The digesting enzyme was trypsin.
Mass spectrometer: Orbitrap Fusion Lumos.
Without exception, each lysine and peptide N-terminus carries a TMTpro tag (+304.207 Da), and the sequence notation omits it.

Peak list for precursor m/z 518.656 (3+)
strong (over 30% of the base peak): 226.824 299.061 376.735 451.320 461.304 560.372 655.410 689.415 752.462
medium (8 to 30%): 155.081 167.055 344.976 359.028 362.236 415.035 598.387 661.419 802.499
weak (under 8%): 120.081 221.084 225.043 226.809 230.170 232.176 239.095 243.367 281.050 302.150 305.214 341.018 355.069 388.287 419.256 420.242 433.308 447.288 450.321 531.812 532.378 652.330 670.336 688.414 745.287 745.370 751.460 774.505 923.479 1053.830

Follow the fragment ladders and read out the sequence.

Precursor: m/z 518.656; charge: 3+; neutral mass: 1552.946 Da.

Stepping through the y ions from the C-terminus, beginning from water plus a proton (19.018):
y1 451.320: +432.302 = K(+304.21)
y2 598.387: +147.067 = F
y3 655.410: +57.023 = G
y4 752.462: +97.052 = P
Step from the final y ion to the whole peptide (MH+): 801.49 = unidentified residues

b fragments, read from the N-terminus, starting with one proton (1.007):
b1 362.236: +361.229 = G with the terminal +304.21
b2 461.304: +99.068 = V
b3 560.372: +99.068 = V
b4 689.415: +129.043 = E
b5 802.499: +113.084 = L/I

This spectrum was matched to GVVEIPGFK, which has a computed mass of 1552.947 Da. The steps do not tell L from I, so the letters chosen there are not shown by the ladders.

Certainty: very strong
Explained peaks: 120.08 (Imm-F) | 155.08 (int. PG) | 302.15 (int. PGF) | 305.21 (intact tag) | 362.24 (b1) | 376.74 (y4(2+)) | 433.31 (a2) | 451.32 (y1) | 461.30 (b2) | 532.38 (a3) | 560.37 (b3) | 598.39 (y2) | 655.41 (y3) | 661.42 (a4) | 689.42 (b4) | 752.46 (y4) | 774.51 (a5) | 802.50 (b5)